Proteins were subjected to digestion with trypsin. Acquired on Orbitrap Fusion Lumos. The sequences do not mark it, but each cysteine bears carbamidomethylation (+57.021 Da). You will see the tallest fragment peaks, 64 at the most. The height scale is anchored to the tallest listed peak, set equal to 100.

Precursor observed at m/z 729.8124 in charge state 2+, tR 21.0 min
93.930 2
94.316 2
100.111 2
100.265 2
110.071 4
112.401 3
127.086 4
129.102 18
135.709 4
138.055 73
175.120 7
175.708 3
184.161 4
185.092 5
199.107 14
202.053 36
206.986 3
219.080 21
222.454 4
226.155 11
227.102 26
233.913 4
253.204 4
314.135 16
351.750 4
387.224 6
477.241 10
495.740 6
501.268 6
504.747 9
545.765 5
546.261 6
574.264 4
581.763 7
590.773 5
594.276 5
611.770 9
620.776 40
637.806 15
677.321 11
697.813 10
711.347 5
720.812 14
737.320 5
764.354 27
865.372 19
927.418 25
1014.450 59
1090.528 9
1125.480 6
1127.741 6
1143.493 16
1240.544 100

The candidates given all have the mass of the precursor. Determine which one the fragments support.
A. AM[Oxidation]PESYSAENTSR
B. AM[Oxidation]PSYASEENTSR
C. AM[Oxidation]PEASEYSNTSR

Candidate A: AM[Oxidation]PESYSAENTSR.

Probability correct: 0.99
Interpreted peaks:
mz,ion
175.120,y1
477.241,y4
677.321,y6
764.354,y7
927.418,y8
1014.450,y9
1143.493,y10
1240.544,y11
620.776,y11 2+
219.080,b2
1125.480,y10-H2O
611.770,y11-H2O 2+
697.813,prec-CH4SO 2+
720.812,prec-H2O 2+
199.107,int(PE-CO)
227.102,int(PE)
314.135,int(PES)